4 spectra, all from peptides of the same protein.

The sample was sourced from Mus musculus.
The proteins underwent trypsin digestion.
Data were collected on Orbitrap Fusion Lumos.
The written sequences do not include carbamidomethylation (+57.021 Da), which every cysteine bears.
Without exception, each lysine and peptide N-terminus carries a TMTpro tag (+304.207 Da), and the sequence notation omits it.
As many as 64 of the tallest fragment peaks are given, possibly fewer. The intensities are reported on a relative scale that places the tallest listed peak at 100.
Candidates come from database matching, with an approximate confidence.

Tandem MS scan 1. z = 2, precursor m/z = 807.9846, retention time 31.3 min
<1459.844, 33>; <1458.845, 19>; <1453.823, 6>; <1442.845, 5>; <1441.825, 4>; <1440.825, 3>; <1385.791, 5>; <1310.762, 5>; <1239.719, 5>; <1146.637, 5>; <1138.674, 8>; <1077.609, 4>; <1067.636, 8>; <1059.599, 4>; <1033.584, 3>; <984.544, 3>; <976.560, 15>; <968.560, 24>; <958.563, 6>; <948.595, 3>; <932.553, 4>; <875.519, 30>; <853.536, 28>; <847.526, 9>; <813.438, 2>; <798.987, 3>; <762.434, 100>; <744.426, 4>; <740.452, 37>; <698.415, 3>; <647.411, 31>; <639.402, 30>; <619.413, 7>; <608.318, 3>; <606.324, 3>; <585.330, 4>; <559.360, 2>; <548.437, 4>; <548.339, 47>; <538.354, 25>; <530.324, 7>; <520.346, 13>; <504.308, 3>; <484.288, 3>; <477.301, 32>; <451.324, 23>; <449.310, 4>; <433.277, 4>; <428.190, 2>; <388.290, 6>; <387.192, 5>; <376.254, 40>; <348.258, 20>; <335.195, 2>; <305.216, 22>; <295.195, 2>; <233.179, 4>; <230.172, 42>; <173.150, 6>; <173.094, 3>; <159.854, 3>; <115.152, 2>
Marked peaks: 451.324 y1 +K | 538.354 y2 +S | 639.402 y3 +T | 740.452 y4 +T | 853.536 y5 +I | 968.560 y6 +D | 1067.636 y7 +V | 1138.674 y8 +A | 1239.719 y9 +T | 376.254 b1 +A | 477.301 b2 +T | 548.339 b3 +A | 647.411 b4 +V | 762.434 b5 +D | 875.519 b6 +I | 976.560 b7 +T | 1077.609 b8 +T | 530.324 b3-18 | 744.426 b5-18 | 958.563 b7-18 | 1059.599 b8-18 | 1146.637 b9-18 | 348.258 a1 | 449.310 a2 | 520.346 a3 | 619.413 a4 | 847.526 a6 | 798.987 precursor-18^2 | 173.094 TA internal | 387.192 TAVD internal | 305.216 cleaved tag
Suggested sequence: ATAVDITTSK
Chance of being right: 99%

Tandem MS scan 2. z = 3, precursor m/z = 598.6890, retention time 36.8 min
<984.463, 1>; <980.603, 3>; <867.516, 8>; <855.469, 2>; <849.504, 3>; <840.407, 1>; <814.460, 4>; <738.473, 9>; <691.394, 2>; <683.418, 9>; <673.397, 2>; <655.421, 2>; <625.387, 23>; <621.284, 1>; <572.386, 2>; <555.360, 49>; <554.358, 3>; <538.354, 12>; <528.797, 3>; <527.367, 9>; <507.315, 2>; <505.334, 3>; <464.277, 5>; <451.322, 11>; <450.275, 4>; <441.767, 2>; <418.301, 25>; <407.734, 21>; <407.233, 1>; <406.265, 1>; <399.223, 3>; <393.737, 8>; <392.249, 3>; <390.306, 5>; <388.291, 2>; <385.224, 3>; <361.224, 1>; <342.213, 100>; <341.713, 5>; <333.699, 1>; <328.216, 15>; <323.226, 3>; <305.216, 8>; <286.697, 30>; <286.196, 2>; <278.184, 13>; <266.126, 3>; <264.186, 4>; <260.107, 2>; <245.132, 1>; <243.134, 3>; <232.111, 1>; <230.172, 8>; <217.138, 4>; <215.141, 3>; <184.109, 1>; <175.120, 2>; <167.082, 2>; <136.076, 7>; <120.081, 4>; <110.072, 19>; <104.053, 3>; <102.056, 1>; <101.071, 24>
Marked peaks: 451.322 y1 +K | 538.354 y2 +S | 625.387 y3 +S | 738.473 y4 +L | 867.516 y5 +E | 980.603 y6 +I | 418.301 b1 +L | 555.360 b2 +H | 278.184 b2^2 | 683.418 b3 +Q | 342.213 b3^2 | 814.460 b4 +M | 407.734 b4^2 | 464.277 b5^2 +I | 528.797 b6^2 +E | 361.224 y4-17^2 | 849.504 y5-18 | 333.699 b3-17^2 | 399.223 b4-17^2 | 390.306 a1 | 527.367 a2 | 655.421 a3 | 215.141 IE-28 internal | 217.138 MI-28 internal | 232.111 QM-28 internal | 243.134 IE internal | 245.132 MI internal | 260.107 QM internal | 266.126 HQ internal | 101.071 imm Q | 102.056 imm E | 104.053 imm M | 110.072 imm H | 305.216 cleaved tag
Suggested sequence: LHQMIELSSK
Chance of being right: 99%

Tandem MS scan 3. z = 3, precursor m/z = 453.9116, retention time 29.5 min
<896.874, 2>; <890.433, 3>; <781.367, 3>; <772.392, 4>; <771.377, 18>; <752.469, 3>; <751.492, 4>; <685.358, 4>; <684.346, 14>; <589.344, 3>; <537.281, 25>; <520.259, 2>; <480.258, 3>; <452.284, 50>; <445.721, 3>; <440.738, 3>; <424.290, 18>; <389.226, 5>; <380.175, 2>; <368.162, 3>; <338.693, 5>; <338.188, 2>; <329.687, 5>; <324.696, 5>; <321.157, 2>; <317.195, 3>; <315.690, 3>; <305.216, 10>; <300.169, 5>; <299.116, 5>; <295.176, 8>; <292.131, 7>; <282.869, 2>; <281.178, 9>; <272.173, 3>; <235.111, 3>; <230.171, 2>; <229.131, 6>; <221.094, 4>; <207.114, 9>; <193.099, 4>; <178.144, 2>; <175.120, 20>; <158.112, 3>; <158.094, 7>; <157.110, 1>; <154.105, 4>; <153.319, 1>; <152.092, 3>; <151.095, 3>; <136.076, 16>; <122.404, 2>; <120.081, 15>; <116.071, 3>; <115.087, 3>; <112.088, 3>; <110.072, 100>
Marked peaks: 175.120 y1 +R | 317.195 y3 +AA | 480.258 y4 +Y | 537.281 y5 +G | 684.346 y6 +F | 771.377 y7 +S | 452.284 b1 +F | 589.344 b2 +H | 295.176 b2^2 | 338.693 b3^2 +S | 440.738 b5^2 +FG | 157.110 y1-18 | 158.094 y1-17 | 229.131 y2-17 | 300.169 y3-17 | 520.259 y5-17 | 890.433 y8-18 | 445.721 y8-18^2 | 329.687 b3-18^2 | 424.290 a1 | 193.099 GY-28 internal | 207.114 SF-28 internal | 221.094 GY internal | 235.111 SF internal | 292.131 SFG internal | 368.162 FGY internal | 110.072 imm H | 112.088 imm R-17 | 120.081 imm F | 136.076 imm Y | 305.216 cleaved tag
Suggested sequence: FHSFGYAAR
Chance of being right: 99%

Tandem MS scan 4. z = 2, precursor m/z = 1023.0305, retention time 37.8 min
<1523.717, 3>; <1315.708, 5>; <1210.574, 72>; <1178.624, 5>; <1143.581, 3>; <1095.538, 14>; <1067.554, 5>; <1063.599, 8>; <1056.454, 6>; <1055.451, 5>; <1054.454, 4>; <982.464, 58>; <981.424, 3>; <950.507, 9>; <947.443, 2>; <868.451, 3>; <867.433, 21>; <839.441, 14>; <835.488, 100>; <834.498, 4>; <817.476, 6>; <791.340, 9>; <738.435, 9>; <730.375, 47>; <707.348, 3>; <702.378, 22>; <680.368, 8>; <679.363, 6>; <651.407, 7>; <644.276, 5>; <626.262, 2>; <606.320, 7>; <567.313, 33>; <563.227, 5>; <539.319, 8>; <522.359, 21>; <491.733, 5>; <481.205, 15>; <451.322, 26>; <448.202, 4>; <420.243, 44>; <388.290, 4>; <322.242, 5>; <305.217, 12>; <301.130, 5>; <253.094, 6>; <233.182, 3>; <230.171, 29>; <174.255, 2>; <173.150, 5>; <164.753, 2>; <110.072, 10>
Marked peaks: 451.322 y1 +K | 522.359 y2 +A | 651.407 y3 +E | 738.435 y4 +S | 835.488 y5 +P | 950.507 y6 +D | 1063.599 y7 +L | 1178.624 y8 +D | 420.243 b1 +D | 567.313 b2 +F | 730.375 b3 +Y | 867.433 b4 +H | 982.464 b5 +D | 1095.538 b6 +L | 1210.574 b7 +D | 817.476 y5-18 | 539.319 a2 | 702.378 a3 | 839.441 a4 | 1067.554 a6 | 253.094 HD internal | 301.130 YH internal | 448.202 FYH internal | 481.205 HDLD internal | 563.227 FYHD internal | 110.072 imm H | 305.217 cleaved tag
Suggested sequence: DFYHDLDPSEAK
Chance of being right: 99%

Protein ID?
Heat shock 70 kDa protein 12A (Hspa12a, Q8K0U4).

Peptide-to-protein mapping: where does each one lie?
FHSFGYAAR (111-119), DFYHDLDPSEAK (120-131), LHQMIELSSK (251-260), ATAVDITTSK (655-664).

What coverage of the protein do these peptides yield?
The coverage comes to 41 of 675 residues, or 6%.